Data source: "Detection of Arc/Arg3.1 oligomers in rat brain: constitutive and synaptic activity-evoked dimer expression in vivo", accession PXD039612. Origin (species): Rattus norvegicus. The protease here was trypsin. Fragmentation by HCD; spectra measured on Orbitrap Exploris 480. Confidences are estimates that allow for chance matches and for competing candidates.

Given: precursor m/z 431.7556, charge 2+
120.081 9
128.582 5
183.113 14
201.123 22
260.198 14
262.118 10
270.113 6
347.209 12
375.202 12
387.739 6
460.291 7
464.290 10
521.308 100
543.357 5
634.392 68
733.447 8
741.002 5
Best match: EVLGGFLK [99%]
Modifications: none; Calculated mass: 861.4960 Da; Mass error: +0.7 ppm; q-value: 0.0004; Observed mass: 861.497 Da
Peak annotations: 120.081 = imm. F, 201.123 = a2, 260.198 = y2, 262.118 = int GGF, 375.202 = int LGGF, 464.290 = y4, 521.308 = y5, 634.392 = y6, 733.447 = y7